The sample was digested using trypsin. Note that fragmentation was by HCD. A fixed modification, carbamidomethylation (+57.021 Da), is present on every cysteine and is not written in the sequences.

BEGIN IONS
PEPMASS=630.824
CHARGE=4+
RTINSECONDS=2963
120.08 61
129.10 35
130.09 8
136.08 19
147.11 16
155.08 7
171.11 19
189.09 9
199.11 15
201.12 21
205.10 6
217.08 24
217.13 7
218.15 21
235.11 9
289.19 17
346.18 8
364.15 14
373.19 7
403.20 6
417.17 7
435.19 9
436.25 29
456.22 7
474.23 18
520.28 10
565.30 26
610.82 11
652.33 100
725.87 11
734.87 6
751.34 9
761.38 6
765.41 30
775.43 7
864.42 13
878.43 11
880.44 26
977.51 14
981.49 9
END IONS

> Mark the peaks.
147.11 → y(1) +K
218.15 → y(2) +A
289.19 → y(3) +A
436.25 → y(4) +F
565.30 → y(5) +E
652.33 → y(6) +S
765.41 → y(7) +L
880.44 → y(8) +D
981.49 → y(9) +T
199.11 → b(2) +TP
346.18 → b(3) +F
403.20 → b(4) +G
474.23 → b(5) +A
751.34 → b(8) +YGG
864.42 → b(9) +L
977.51 → b(10) +L
610.82 → b(12) 2+ +KD
734.87 → b(14) 2+ +FT
878.43 → b(17) 2+ +ATD
129.10 → y(1)-H2O
130.09 → y(1)-NH3
201.12 → y(2)-NH3
456.22 → b(5)-H2O
725.87 → b(14)-H2O 2+
761.38 → b(15)-H2O 2+
171.11 → a(2)
189.09 → internal TD-CO
205.10 → internal FG
217.08 → internal TD
235.11 → internal AY
364.15 → internal DFT
373.19 → internal PFGA
435.19 → internal DFTA
120.08 → immonium F
136.08 → immonium Y

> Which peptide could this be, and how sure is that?
- TPFGAYGGLLKDFTATDLSEFAAK | 98%